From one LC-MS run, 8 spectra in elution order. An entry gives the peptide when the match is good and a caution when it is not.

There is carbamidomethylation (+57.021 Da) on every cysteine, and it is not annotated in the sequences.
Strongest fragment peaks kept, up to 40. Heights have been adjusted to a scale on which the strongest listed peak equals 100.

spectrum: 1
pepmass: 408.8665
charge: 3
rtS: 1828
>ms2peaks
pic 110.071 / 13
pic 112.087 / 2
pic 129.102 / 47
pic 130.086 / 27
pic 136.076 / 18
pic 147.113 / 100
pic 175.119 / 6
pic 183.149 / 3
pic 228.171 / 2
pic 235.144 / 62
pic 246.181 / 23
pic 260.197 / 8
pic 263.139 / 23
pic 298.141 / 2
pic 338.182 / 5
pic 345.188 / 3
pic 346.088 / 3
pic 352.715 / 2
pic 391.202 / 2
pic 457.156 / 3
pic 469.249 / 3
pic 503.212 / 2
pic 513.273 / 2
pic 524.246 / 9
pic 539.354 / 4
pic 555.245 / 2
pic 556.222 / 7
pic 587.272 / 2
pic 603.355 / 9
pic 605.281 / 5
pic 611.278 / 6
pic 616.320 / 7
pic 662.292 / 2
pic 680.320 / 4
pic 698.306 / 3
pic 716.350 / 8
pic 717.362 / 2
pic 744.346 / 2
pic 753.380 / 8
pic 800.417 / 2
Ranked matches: not identified

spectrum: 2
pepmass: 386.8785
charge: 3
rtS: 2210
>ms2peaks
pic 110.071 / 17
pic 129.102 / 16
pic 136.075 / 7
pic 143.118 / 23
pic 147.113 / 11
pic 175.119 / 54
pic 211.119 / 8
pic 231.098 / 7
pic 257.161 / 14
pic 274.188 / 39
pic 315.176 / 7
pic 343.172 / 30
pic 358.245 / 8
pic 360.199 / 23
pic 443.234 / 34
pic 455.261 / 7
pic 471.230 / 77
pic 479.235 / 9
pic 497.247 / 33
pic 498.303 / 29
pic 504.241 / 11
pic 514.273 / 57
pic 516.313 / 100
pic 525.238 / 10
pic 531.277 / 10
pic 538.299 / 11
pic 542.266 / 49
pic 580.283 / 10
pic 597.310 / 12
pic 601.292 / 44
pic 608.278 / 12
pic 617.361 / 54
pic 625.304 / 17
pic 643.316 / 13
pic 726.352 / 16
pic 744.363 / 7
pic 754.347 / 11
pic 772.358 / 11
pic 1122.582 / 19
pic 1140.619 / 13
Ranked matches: {"ARDQATEIVR": "99%"}
Modifications: none
Formula: C47H83N17O17
Explained peaks:
175.119  y1
211.119  b2-NH3
231.098  internal TE
257.161  y2-NH3
274.188  y2
315.176  a3
343.172  b3
443.234  a4
471.230  b4
498.303  y4-H2O
514.273  a5
516.313  y4
525.238  b5-NH3
542.266  b5
617.361  y5
625.304  b6-H2O
643.316  b6
744.363  a7
754.347  b7-H2O
772.358  b7

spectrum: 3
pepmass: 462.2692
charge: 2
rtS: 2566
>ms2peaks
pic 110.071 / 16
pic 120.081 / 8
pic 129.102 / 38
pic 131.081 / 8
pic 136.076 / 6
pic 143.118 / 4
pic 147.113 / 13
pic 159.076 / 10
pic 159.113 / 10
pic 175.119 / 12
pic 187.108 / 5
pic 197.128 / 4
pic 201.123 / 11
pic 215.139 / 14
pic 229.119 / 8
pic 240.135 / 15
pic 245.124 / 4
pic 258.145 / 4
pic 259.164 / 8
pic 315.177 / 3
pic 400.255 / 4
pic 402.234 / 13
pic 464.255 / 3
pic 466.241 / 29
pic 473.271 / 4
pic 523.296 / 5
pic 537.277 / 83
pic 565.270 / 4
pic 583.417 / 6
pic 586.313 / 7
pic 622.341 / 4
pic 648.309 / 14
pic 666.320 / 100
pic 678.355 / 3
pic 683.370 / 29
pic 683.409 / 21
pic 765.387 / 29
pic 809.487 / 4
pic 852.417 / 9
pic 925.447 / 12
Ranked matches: {"GGHAIELVK": "90%"}
Modifications: none
Formula: C41H70N12O12
Explained peaks:
110.071  immonium H
129.102  y1-H2O
147.113  y1
565.270  b6
678.355  b7
809.487  y7
Likely also present: ASVEAGFSR, charge 2, m/z 462.23; its peaks: b2 159.076, y1 175.119, b3 258.145, y4 466.241, y5 537.277, y6 666.320, y7 765.387, y8 852.417

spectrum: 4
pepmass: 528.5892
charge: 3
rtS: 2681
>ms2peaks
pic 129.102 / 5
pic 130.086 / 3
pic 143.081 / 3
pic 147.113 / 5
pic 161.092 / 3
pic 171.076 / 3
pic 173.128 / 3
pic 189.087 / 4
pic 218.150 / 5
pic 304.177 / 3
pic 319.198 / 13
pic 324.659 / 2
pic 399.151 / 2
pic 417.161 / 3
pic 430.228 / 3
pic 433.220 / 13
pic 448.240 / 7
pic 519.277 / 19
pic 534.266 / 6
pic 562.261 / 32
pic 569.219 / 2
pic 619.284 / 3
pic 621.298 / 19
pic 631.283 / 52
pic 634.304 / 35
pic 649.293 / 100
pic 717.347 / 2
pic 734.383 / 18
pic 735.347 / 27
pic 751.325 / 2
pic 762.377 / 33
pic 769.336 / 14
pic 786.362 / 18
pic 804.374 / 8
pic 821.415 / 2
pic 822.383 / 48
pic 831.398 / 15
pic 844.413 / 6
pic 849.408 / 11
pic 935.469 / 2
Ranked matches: {"RFEESLSTDAETAK": "99%"}
Modifications: none
Formula: C66H106N18O27
Explained peaks:
129.102  y1-H2O
130.086  y1-NH3
147.113  y1
161.092  internal ST-CO
171.076  internal ST-H2O
189.087  internal ST
218.150  y2
304.177  b2
319.198  y3
417.161  internal TDAE
430.228  y4-H2O
433.220  b3
448.240  y4
519.277  y5
534.266  a4
562.261  b4
621.298  a5
631.283  b5-H2O
634.304  y6
649.293  b5
717.347  y7-H2O
734.383  a6
735.347  y7
762.377  b6
804.374  y8-H2O
821.415  a7
822.383  y8
831.398  b7-H2O
849.408  b7
935.469  y9

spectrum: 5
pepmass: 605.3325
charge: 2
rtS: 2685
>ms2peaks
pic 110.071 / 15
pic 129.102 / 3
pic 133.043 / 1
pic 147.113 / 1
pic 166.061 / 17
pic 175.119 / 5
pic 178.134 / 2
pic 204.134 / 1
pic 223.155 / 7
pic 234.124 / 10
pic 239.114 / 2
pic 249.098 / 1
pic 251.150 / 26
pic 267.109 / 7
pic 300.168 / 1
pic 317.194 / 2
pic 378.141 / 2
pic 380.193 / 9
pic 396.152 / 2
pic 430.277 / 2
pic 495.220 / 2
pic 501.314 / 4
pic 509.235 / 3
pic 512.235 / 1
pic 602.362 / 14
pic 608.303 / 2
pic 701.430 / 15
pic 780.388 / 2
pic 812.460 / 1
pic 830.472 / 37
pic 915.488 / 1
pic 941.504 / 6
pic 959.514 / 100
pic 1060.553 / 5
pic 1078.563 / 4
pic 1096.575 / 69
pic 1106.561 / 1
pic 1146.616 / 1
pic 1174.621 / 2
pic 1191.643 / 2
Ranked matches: {"IHEEVTAIAAR": "99%"}
Modifications: none
Formula: C52H88N16O17
Explained peaks:
110.071  immonium H
175.119  y1
223.155  a2
239.114  internal HE-CO
249.098  internal HE-H2O
251.150  b2
267.109  internal HE
300.168  y3-NH3
317.194  y3
378.141  internal HEE-H2O
380.193  b3
396.152  internal HEE
430.277  y4
495.220  internal HEEV
501.314  y5
509.235  b4
602.362  y6
608.303  b5
701.430  y7
780.388  b7
812.460  y8-H2O
830.472  y8
941.504  y9-H2O
959.514  y9
1078.563  y10-H2O
1096.575  y10

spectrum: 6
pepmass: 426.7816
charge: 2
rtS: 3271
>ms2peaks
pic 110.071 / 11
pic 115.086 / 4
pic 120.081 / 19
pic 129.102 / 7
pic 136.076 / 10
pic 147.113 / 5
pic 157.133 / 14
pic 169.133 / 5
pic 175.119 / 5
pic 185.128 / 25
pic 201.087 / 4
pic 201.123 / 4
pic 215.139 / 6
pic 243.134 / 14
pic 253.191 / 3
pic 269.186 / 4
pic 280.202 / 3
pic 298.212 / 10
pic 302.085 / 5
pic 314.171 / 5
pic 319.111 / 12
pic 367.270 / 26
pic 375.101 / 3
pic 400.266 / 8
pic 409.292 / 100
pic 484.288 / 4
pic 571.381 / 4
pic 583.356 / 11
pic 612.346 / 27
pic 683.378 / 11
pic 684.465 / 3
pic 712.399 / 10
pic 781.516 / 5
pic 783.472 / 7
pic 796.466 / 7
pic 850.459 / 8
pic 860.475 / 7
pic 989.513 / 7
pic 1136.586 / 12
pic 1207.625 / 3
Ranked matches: {"APILLTPK": "90%"}
Modifications: none
Formula: C41H73N9O10
Explained peaks:
129.102  y1-H2O
147.113  y1
571.381  y5
684.465  y6
781.516  y7
Likely also present: AAFEMIGEVRR, charge 3, m/z 426.89; its peaks: y1 175.119, y7 860.475, y8 989.513, y9 1136.586, y10 1207.625

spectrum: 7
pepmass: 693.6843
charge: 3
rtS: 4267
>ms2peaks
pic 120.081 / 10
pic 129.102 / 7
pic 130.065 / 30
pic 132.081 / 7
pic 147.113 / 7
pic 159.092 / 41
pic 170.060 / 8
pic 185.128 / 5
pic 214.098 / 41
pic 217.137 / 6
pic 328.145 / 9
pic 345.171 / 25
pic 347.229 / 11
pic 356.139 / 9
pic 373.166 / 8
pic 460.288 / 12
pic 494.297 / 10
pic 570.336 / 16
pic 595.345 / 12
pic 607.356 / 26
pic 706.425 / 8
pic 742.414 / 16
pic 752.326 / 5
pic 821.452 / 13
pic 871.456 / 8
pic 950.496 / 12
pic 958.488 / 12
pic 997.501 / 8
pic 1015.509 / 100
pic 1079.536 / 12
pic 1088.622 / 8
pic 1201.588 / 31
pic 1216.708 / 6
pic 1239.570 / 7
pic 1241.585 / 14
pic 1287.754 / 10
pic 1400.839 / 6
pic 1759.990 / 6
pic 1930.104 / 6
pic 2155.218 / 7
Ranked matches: {"LATPVFDGAQEEDVFATLR": "90%"}
Modifications: none
Formula: C93H143N23O31
Explained peaks:
120.081  immonium F
185.128  b2
460.288  y4
607.356  y5
706.425  y6
821.452  y7
950.496  y8
1079.536  y9
Likely also present: WWGSEFTFTVK, charge 2, m/z 694.34; its peaks: y1 147.113, y3 347.229, b2 373.166, y4 494.297, y5 595.345, y6 742.414, y7 871.456, y8 958.488, y9 1015.509, y10 1201.588

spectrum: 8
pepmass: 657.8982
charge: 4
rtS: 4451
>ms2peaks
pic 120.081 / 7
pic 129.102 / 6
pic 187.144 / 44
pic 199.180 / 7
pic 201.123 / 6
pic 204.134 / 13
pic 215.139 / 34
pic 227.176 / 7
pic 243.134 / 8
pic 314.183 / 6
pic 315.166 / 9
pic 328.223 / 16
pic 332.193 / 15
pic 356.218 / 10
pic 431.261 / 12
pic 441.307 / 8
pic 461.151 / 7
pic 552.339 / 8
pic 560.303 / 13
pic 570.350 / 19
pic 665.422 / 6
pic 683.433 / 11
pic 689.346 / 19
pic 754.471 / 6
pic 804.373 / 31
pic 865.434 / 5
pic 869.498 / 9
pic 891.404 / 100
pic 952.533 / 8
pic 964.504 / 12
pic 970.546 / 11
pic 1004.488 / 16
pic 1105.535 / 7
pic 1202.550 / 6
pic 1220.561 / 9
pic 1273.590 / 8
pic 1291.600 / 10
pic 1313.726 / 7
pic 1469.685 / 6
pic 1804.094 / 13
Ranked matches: {"EVVIAQGKPPTLPVAAQLVDLLTKK": "60%"}
Explained peaks:
129.102  y1-H2O
201.123  a2
1313.726  b13-NH3
1804.094  y17

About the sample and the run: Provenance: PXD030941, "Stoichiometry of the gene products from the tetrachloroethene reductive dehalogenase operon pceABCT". The protease used was trypsin. Mass spectrometer used: Orbitrap Exploris 480.